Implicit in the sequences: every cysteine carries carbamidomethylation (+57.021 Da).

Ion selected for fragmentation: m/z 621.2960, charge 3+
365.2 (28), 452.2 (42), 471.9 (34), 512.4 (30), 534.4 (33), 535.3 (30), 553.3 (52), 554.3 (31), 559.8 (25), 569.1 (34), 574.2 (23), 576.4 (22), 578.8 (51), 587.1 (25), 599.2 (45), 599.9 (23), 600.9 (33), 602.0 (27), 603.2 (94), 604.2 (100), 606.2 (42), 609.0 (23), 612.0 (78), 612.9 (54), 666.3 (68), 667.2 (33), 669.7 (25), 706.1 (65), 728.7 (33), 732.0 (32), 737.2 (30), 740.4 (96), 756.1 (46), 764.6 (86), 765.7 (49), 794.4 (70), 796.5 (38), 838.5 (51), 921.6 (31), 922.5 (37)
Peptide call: ADFPDDFLFGAITSSMK
Estimated confidence: 99%
PTMs: none
Formula: C85H124N18O27S
Precursor mass error: +3.1 ppm
Marked peaks: {"y3": 365.2, "y4": 452.2, "y5": 553.3, "b11(2+)": 599.2, "y6": 666.3, "y6 M+1": 667.2, "b13(2+)": 706.1, "y7": 737.2, "y8": 794.4, "y15(2+)": 838.5}

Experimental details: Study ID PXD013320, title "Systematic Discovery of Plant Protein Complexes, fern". The analysed material came from Ceratopteris richardii. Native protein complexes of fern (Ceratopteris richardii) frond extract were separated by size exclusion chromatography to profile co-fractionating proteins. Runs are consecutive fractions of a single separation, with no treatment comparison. Conditions of this sample: run type: fraction series; material: frond extract; extract: native extract, size exclusion chromatography. Proteolysis was carried out with trypsin. Spectra from Orbitrap Fusion. Fragment tolerance: 0.5 m/z.